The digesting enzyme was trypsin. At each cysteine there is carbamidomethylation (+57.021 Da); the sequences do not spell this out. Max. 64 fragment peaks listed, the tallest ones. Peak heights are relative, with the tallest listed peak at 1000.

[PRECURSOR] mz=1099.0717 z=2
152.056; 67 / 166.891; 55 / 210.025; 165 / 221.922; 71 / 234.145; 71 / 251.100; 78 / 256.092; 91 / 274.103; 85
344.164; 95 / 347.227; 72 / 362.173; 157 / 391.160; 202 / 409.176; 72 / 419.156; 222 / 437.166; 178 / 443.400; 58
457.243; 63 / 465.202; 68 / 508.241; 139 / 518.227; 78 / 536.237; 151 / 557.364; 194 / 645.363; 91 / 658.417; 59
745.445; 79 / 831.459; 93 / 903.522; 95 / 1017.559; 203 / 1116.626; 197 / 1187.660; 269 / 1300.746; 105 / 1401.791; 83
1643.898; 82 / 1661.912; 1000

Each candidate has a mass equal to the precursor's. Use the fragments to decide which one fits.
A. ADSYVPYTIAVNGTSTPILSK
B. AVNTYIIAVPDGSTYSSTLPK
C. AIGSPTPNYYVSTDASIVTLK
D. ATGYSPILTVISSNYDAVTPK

Candidate A.

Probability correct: 99%
Matched peaks: 234.145 y2 | 256.092 b3-H2O | 274.103 b3 | 347.227 y3 | 362.173 internal-PYT | 419.156 b4-H2O | 437.166 b4 | 508.241 a5 | 518.227 b5-H2O | 536.237 b5 | 557.364 y5 | 645.363 internal-PYTIAV | 658.417 y6 | 745.445 y7 | 831.459 y16^2+ | 903.522 y9 | 1017.559 y10 | 1116.626 y11 | 1187.660 y12 | 1300.746 y13 | 1401.791 y14 | 1643.898 y16-H2O | 1661.912 y16